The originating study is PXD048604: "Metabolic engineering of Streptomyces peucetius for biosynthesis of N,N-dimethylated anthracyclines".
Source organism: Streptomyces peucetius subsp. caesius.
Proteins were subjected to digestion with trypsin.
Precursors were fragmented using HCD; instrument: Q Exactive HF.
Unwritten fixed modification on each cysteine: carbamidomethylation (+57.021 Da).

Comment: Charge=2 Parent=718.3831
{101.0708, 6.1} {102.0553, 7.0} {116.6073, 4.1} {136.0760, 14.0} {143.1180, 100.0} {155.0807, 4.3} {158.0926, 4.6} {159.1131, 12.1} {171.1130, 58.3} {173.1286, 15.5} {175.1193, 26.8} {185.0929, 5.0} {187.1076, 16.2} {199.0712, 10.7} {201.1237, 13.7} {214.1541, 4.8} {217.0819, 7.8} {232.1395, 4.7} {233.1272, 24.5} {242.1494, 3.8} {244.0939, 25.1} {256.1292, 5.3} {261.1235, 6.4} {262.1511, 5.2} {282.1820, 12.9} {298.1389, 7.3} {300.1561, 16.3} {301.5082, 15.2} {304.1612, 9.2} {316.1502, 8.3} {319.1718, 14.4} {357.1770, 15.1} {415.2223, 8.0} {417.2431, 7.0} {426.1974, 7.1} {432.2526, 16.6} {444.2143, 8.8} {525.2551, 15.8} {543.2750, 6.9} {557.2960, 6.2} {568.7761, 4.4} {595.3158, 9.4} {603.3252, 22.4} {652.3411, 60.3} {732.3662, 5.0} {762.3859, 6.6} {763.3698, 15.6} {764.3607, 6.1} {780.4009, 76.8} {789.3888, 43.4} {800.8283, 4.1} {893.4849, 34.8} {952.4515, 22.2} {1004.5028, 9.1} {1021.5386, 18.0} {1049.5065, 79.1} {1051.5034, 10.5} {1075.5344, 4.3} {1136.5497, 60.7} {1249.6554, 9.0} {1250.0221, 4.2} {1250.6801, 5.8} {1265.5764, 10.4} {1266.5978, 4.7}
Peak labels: 101.0708 = imm Q | 136.0760 = imm Y | 143.1180 = internal LG-CO | 158.0926 = y1-NH3 | 159.1131 = a2 | 171.1130 = internal LG | 173.1286 = internal SL-CO | 175.1193 = y1 | 187.1076 = b2 | 201.1237 = internal SL | 214.1541 = internal QI-CO | 242.1494 = internal QI | 244.0939 = internal DQ | 262.1511 = y2 | 282.1820 = b3-H2O | 298.1389 = internal SLD-H2O | 316.1502 = internal SLD | 319.1718 = y3 | 357.1770 = internal LDQ | 415.2223 = b4 | 432.2526 = y4 | 543.2750 = b5 | 595.3158 = y5 | 652.3411 = y6 | 762.3859 = y7-H2O | 763.3698 = y7-NH3 | 780.4009 = y7 | 893.4849 = y8 | 1004.5028 = b9 | 1021.5386 = y9 | 1249.6554 = y11
Sequences that fit:
* VSLDQIQGYLGSR: firm, 99%
Molecular formula: C62H102N18O21
Calculated mass: 1434.7467 Da
Error: +3.4 ppm
Share of listed intensity explained: 58%
Bond coverage: 10 of 12
Protein match: Glycine--tRNA ligase (glyQS, A0ABY6I847)
Protein's organism: Streptomyces peucetius
Precursor neutral mass: 1434.752 Da